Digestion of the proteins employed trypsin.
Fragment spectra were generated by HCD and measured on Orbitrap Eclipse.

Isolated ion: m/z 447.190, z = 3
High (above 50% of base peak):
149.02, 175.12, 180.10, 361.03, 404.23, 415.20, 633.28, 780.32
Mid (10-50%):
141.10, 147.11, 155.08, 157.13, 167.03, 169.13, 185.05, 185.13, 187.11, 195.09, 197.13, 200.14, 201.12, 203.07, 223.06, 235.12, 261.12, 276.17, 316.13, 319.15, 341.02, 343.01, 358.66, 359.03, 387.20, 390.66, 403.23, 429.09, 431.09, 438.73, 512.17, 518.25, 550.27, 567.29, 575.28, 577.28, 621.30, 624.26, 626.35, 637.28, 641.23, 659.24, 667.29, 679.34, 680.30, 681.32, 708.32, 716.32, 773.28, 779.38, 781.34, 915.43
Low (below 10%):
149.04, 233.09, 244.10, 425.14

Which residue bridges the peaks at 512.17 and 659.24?
Here the gap is 147.07, a match for phenylalanine (F) with its residue mass of 147.07.

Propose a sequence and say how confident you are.
DDGHSFNYQTR
Conf.: 0.99

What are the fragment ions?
[(175.12, "y1"), (203.07, "a2"), (276.17, "y2"), (387.20, "y3-NH3"), (404.23, "y3"), (425.14, "b4"), (512.17, "b5"), (567.29, "y4"), (641.23, "b6-H2O"), (659.24, "b6"), (773.28, "b7"), (915.43, "y7")]

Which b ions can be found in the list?
b4, b5, b6 and b7.

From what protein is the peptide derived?
Neutral alpha-glucosidase AB (Ganab, A0A8C2MU62), residues 869 to 879; number of other genes with the same peptide: 1.